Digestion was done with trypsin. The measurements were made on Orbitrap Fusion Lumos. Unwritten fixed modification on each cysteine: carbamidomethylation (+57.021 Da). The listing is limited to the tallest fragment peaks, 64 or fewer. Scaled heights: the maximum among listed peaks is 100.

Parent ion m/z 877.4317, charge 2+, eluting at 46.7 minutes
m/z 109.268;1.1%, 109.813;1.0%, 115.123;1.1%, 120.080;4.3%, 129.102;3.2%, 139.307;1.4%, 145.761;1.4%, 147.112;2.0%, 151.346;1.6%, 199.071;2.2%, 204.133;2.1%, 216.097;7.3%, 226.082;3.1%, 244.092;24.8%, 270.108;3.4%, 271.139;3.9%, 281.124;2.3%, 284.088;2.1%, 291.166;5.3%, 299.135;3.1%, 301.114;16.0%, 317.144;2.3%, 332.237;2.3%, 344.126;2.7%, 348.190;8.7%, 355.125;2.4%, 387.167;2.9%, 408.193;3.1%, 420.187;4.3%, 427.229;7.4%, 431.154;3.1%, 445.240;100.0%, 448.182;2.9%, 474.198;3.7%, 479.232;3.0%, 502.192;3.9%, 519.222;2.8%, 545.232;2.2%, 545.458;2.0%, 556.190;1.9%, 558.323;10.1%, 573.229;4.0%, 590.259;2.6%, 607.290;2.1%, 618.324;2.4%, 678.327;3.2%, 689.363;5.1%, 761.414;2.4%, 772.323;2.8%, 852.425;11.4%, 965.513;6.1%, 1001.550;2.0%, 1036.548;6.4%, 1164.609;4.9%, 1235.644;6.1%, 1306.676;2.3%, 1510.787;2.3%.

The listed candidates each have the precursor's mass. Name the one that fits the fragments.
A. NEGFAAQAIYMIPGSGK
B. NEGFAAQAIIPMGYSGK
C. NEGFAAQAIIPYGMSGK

Answer: A, NEGFAAQAIYMIPGSGK.

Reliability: firm, 99%
Explained peaks: 147.112 (y1) | 204.133 (y2) | 291.166 (y3) | 348.190 (y4) | 445.240 (y5) | 558.323 (y6) | 689.363 (y7) | 852.425 (y8) | 965.513 (y9) | 1036.548 (y10) | 1164.609 (y11) | 1235.644 (y12) | 618.324 (y12²⁺) | 1306.676 (y13) | 1510.787 (y15) | 244.092 (b2) | 301.114 (b3) | 448.182 (b4) | 519.222 (b5) | 590.259 (b6) | 129.102 (y1-H2O) | 427.229 (y5-H2O) | 226.082 (b2-H2O) | 284.088 (b3-NH3) | 431.154 (b4-NH3) | 502.192 (b5-NH3) | 573.229 (b6-NH3) | 772.323 (b8-NH3) | 216.097 (a2) | 420.187 (a4) | 271.139 (int. AAQ) | 299.135 (int. PGSG) | 408.193 (int. IYM) | 479.232 (int. AIYM) | 120.080 (immonium F)